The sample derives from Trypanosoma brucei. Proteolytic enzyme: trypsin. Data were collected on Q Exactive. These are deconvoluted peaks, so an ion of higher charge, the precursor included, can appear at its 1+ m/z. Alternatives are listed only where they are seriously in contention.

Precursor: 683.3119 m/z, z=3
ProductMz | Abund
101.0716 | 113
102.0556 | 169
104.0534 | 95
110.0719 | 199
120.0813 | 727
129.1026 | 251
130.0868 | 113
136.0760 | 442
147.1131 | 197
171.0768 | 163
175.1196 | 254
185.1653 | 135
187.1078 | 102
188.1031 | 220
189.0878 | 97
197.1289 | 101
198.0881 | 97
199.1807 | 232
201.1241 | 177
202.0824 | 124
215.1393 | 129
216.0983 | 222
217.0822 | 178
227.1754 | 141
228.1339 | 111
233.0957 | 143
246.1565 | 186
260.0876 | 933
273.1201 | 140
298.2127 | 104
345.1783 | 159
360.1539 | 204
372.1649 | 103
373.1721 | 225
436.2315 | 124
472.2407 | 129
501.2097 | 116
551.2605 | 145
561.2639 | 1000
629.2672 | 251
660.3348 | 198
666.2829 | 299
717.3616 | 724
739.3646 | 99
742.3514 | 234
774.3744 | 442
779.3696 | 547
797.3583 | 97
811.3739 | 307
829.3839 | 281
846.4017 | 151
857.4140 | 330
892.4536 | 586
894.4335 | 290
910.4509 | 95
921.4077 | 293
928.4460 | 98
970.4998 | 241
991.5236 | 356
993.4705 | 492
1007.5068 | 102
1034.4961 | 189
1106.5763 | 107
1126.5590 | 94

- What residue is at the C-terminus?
  R (arginine).

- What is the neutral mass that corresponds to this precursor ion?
  2046.914 Da, which is the difference m/z − 1.00728 multiplied by 3.

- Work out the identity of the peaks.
  175.12	y1 +R
246.16	y2 +A
188.10	y3²⁺ +E
561.26	y5 +GE
660.33	y6 +V
774.37	y7 +N
921.41	y8 +M(ox)
1034.50	y9 +L
216.10	b2 +NT
857.41	y8-CH4SO
970.50	y9-CH4SO
198.09	b2-H2O
102.06	imm E
104.05	imm M
120.08	imm F
136.08	imm Y

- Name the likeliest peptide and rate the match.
  NTYGTGC(cam)FLLM(ox)NVGEEAR
Assignment confidence: firm, 99%

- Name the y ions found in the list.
  y1, y2, y3, y5, y6, y7, y8 and y9.